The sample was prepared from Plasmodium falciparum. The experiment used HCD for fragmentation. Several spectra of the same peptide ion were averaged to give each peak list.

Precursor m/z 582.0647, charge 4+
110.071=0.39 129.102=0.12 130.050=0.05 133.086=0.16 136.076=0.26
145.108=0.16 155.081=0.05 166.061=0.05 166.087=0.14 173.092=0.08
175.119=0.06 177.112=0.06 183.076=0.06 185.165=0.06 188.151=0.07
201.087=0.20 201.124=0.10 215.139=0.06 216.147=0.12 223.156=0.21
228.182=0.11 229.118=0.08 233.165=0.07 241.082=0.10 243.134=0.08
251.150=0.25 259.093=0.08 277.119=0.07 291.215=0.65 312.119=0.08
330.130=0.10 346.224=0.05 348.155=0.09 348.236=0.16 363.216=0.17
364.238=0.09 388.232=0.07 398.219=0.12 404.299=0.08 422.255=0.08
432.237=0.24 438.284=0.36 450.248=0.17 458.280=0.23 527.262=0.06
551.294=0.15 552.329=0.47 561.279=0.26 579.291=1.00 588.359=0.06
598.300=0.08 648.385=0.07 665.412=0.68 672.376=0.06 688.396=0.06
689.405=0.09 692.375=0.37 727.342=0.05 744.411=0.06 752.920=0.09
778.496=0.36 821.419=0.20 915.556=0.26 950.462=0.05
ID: [iTRAQ4plex]-AFSELEEAEFIHILFNK[iTRAQ4plex] (confidence 99%)
Modifications: an iTRAQ 4-plex tag on the N-terminus and an iTRAQ 4-plex tag on K17
Molecular formula: C104[13C]6H165N23[15N]2O30
Monoisotopic mass: 2324.2296 Da
Intensity explained: 78%
Order not shown by the fragments: A8-E9, F10-I11, F15-N16
Marked peaks:
291.215	y1
552.329	y3
665.412	y4
778.496	y5
915.556	y6
458.280	y6^2
588.359	y8^2
688.396	y10^2
752.920	y11^2
216.147	b1
363.216	b2
450.248	b3
579.291	b4
692.375	b5
821.419	b6
950.462	b7
388.232	y2-NH3
648.385	y4-NH3
744.411	y11-NH3^2
432.237	b3-H2O
561.279	b4-H2O
188.151	a1
422.255	a3
551.294	a4
173.092	EA-CO internal
183.076	EA-H2O internal
201.087	EA internal
215.139	EL-CO internal
223.156	IH-CO internal
241.082	EE-H2O internal
243.134	EL internal
251.150	IH internal
259.093	EE internal
277.119	EF internal
312.119	EEA-H2O internal
330.130	EEA internal
348.155	AEF internal
364.238	IHI internal
398.219	FIH internal
527.262	EFIH internal
110.071	Imm-H
145.108	cleaved tag